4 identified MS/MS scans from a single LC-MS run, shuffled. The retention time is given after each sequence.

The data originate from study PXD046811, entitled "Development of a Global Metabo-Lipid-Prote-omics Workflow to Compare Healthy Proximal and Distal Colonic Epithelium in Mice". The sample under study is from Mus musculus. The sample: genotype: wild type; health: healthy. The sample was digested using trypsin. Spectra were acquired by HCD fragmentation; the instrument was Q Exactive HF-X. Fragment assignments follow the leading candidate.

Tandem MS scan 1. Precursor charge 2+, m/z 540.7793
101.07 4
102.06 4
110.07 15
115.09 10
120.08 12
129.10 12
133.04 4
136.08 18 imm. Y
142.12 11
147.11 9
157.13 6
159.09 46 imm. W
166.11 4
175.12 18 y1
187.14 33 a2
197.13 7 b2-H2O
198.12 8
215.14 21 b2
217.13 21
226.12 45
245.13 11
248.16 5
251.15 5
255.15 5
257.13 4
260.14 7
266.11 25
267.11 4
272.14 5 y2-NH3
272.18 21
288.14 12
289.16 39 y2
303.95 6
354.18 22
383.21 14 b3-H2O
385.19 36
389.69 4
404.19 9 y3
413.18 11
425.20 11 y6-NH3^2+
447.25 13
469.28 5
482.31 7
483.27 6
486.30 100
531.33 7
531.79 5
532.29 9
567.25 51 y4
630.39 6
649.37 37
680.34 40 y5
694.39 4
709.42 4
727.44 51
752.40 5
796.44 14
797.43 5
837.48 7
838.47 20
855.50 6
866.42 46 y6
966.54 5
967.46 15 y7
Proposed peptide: ITWIYN[Deamidated]NR [near certain, 99%]
Retention time: 71.6 min

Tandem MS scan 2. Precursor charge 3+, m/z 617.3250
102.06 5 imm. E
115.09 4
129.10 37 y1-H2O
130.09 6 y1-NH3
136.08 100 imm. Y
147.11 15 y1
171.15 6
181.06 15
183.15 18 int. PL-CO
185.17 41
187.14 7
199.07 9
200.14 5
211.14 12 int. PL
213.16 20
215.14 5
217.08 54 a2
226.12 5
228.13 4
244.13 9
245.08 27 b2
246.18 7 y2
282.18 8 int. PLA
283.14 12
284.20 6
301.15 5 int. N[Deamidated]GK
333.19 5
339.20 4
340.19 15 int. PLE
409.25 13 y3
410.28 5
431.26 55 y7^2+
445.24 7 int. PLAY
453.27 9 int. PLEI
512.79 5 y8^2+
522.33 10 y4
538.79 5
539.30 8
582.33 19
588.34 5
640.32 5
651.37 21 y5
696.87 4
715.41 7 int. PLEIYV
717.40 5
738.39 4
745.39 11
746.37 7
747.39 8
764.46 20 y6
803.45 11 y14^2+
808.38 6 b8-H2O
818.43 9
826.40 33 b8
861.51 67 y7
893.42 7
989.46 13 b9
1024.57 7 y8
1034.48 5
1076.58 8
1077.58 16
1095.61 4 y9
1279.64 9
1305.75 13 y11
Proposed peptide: DEN[Deamidated]GKPLAYPLEIYVK [very likely, 95%]
Retention time: 92.5 min

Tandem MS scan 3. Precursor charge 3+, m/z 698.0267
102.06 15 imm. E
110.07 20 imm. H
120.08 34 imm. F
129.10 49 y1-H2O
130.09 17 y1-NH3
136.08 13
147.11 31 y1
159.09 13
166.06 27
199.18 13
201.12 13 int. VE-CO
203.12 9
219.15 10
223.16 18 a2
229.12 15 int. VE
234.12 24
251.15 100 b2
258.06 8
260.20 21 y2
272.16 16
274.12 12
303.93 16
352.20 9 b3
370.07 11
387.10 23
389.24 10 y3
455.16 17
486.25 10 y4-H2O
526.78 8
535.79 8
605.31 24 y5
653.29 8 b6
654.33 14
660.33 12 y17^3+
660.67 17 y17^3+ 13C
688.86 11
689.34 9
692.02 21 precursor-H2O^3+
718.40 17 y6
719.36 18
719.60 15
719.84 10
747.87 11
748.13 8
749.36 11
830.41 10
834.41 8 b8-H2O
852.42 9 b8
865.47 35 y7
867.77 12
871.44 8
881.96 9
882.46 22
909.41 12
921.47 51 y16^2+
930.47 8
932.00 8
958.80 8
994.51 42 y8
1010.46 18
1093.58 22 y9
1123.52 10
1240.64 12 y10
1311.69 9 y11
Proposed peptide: LHTEGDKAFVEFLTDEIK [near certain, 99%]
Retention time: 98.3 min

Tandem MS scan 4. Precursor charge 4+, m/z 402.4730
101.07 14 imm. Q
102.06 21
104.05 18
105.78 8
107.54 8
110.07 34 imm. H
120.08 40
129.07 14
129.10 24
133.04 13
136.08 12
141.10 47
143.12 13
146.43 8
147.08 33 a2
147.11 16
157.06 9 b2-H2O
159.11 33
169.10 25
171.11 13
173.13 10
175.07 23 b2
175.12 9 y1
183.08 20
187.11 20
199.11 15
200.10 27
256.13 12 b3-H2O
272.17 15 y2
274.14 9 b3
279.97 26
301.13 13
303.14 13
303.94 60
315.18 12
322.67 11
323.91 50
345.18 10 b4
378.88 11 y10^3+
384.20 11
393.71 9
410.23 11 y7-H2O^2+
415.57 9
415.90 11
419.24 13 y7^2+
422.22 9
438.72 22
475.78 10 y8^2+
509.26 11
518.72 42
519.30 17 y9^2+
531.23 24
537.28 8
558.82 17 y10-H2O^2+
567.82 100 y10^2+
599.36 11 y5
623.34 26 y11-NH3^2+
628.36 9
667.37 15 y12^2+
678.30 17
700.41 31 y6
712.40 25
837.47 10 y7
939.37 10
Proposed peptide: SSVAQPSLHTAQKPR [near certain, 99%]
Retention time: 31.7 min